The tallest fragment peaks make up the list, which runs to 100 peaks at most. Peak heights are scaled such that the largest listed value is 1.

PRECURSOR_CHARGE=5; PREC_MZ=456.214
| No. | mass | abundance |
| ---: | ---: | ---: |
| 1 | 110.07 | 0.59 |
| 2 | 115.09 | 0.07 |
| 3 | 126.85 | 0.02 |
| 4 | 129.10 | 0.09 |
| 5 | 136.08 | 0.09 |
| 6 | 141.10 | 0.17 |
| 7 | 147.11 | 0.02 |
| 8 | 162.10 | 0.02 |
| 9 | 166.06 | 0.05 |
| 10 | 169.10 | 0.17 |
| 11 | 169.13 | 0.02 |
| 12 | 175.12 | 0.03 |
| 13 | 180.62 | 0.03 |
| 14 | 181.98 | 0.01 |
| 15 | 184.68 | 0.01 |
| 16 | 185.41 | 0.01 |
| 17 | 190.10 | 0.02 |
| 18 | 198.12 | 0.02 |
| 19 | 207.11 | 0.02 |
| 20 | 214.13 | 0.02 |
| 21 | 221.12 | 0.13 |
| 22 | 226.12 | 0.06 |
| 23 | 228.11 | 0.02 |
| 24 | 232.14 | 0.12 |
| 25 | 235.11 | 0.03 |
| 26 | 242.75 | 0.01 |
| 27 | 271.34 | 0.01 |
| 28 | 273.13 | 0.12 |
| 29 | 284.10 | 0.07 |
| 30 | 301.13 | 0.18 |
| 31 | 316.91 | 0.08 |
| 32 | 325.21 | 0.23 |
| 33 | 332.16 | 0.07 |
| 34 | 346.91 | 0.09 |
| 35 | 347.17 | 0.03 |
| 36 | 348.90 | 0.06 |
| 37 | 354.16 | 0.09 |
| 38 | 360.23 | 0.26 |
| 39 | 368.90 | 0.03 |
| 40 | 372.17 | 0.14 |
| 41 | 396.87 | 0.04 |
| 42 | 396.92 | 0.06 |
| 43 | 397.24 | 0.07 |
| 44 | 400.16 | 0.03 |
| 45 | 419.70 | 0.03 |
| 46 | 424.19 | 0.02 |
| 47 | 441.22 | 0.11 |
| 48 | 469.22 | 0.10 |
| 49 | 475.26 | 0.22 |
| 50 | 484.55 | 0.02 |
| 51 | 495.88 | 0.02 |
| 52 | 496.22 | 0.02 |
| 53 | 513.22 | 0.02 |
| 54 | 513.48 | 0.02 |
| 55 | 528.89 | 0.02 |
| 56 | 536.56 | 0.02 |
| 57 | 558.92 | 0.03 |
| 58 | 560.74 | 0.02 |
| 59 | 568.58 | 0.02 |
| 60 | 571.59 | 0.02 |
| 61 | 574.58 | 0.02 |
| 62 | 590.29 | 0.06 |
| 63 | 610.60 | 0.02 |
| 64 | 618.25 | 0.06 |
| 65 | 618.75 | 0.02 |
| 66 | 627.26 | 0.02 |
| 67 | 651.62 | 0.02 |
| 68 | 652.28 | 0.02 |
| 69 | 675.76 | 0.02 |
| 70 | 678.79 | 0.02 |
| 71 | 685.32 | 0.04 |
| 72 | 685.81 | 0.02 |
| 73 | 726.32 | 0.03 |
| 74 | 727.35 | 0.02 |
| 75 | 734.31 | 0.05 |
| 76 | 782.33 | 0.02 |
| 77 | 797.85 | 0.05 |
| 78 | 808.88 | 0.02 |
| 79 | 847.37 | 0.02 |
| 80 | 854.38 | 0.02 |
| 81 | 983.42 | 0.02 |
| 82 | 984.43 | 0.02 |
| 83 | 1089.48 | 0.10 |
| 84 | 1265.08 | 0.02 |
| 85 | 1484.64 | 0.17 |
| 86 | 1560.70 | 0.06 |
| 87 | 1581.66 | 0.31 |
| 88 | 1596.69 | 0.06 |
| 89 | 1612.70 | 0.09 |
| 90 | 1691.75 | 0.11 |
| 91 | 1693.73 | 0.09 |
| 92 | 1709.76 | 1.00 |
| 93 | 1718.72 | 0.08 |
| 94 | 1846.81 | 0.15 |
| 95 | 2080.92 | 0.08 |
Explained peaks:
- 147.11: y1
- 400.16: y7^2
- 983.42: y9
- 560.74: y10^2
- 1581.66: y14
- 984.43: y18^2
- 2080.92: y19
- 1089.48: y20^2
- 129.10: y1-H2O
- 782.33: y14-H2O^2
- 169.13: a2
- 110.07: imm(H)
Best match: VPIVGMVENMSHAIC[Carbamidomethyl]SSC[Carbamidomethyl]GTK
Conf.: good
Mods: carbamidomethylation on C15 and carbamidomethylation on C18 | Theoretical neutral mass: 2276.0422 Da | Bond coverage: 8 of 20 | From protein: Iron-sulfur protein NUBPL (LOC113494606, A0A7E5VKV1) | Taxon: Trichoplusia ni | Stretches of unproven order: V4-V7, E8-S11, A13-I14, C15-T20

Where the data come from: The study's record names Spodoptera frugiperda and Trichoplusia ni. Experimental condition: strain: Sf21; material: cells; extract: tryptic peptides, high pH reversed-phase prefractionated; method: MaxQuant Andromeda peak list, HCD FTMS. The peptides result from digestion with trypsin. Fragments with a clear isotope pattern were recalculated as singly charged ions.